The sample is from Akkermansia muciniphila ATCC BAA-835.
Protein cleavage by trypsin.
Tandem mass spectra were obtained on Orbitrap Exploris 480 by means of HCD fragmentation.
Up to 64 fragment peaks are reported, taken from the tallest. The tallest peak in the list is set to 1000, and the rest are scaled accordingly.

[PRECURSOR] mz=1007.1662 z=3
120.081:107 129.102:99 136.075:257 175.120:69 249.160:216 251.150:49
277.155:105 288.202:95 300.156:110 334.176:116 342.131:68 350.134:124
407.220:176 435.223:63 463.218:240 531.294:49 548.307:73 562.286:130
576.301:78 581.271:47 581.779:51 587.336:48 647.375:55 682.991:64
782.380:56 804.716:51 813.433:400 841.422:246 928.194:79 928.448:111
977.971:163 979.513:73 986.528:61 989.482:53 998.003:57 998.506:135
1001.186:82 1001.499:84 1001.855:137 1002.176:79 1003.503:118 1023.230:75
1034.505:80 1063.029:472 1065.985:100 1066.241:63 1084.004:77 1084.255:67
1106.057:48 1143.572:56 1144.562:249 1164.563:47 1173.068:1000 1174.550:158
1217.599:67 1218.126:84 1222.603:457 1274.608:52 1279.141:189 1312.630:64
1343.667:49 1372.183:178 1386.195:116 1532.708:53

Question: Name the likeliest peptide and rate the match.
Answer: IYGELVGYGISADAYHLTAPDPEGRGAAR [confident, 99%]

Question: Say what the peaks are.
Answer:
mz,ion
1173.07,y_23++
1063.03,y_21++
1222.60,y_24++
813.43,y_8
136.08,imm(Y)
1144.56,y_22++
841.42,y_16++
463.22,b_4
249.16,a_2
1279.14,y_25++
1372.18,y_27++
407.22,y_8++
977.97,y_19++
350.13,internal YGE
334.18,b_3
928.45,y_9
300.16,internal GEL
277.16,b_2
1001.50,precursor-NH3+++
1034.51,y_20++
576.30,b_5
548.31,a_5
175.12,y_1
342.13,internal DPE
435.22,a_4
998.00,b_19++
1143.57,b_22-H2O++
251.15,internal HL
1343.67,y_26++
587.34,y_6
1164.56,y_23-NH3++

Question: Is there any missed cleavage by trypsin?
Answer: The missed-cleavage count is 1, with no cut after R25.

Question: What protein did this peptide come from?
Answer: 3-oxoacyl-[acyl-carrier-protein] synthase 2 (Amuc_1327, B2UKM8), residues 255 to 283.

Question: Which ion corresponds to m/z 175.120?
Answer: The ion observed at m/z 175.120 is y_1. It represents the last residue (R), charge 1+.

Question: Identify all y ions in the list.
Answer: y1, y6, y8, y9, y16, y19, y20, y21, y22, y23, y24, y25, y26 and y27.